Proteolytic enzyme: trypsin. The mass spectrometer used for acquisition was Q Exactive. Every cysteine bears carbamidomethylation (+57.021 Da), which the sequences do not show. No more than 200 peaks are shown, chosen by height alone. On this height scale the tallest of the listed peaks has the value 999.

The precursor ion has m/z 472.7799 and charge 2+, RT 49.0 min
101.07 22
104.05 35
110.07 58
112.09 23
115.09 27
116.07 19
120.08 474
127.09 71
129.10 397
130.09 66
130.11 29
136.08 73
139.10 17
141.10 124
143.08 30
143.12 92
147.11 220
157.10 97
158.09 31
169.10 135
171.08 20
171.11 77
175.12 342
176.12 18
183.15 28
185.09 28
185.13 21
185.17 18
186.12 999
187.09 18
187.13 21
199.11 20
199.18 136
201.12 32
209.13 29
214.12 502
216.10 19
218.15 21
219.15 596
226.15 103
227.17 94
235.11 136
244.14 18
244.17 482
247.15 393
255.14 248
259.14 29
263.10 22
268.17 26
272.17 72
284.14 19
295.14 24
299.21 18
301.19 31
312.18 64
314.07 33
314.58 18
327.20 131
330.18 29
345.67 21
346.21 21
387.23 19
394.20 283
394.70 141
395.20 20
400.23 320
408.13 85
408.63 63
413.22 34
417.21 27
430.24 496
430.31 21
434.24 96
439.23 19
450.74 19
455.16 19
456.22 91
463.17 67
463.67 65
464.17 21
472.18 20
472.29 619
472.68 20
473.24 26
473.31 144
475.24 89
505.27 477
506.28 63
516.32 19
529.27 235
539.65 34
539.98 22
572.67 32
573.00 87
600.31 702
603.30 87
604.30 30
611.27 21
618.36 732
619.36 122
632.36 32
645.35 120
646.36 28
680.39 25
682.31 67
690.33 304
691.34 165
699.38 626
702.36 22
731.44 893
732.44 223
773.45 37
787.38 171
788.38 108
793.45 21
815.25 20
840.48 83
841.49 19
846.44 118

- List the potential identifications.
  * NVIIASATR	95%

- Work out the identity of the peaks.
  186.12 [a2], 731.44 [y7], 618.36 [y6], 214.12 [b2], 505.27 [y5], 175.12 [y1], 732.44 [y7 M+1], 327.20 [b3], 619.36 [y6 M+1], 434.24 [y4], 506.28 [y5 M+1], 158.09 [y1-NH3], 259.14 [y2-NH3], 330.18 [y3-NH3], 417.21 [y4-NH3], 112.09 [imm. R-NH3], 187.13 [a2 M+1], 244.14 [y5-H2O²⁺], 176.12 [y1 M+1], 299.21 [a3]
Apparently also in the isolation window: VFVAEGAPR [z=2] - 247.15 [b2], 272.17 [y2], 346.21 [b3], 400.23 [y4], 529.27 [y5], 600.31 [y6], 699.38 [y7], 846.44 [y8]